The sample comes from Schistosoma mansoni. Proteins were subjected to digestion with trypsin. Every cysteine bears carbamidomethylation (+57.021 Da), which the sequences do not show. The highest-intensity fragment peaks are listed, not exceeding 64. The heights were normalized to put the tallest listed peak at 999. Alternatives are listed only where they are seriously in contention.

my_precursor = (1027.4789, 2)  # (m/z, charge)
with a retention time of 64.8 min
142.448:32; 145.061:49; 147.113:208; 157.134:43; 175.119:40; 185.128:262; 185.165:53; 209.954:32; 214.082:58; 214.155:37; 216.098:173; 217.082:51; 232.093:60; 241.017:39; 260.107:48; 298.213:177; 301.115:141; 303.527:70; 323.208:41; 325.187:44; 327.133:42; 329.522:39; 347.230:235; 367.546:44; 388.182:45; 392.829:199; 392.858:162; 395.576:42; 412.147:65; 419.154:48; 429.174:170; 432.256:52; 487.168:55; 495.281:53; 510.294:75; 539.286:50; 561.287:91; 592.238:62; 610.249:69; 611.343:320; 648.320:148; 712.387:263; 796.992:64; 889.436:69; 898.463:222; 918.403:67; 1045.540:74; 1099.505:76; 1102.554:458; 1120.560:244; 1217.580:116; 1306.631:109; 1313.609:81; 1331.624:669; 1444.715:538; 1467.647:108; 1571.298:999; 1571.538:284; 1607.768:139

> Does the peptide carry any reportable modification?
No reportable modification.

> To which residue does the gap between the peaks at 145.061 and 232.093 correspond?
The interval measures 87.032 and matches serine (S), residue mass 87.032.

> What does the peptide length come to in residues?
It contains 18 residues.

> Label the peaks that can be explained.
147.113	y1
347.230	y3
510.294	y4
611.343	y5
712.387	y6
898.463	y7
1045.540	y8
1102.554	y9
1217.580	y10
1331.624	y11
1444.715	y12
1607.768	y13
145.061	b2
232.093	b3
610.249	b6
1313.609	y11-H2O
214.082	b3-H2O
301.115	b4-H2O
429.174	b5-H2O
592.238	b6-H2O
216.098	int. SQ

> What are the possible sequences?
SGSSQYLNDGFWTTYSLK (0.99)

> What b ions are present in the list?
b2, b3 and b6.

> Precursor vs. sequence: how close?
Expected m/z 1027.4787; deviation +0.2 ppm.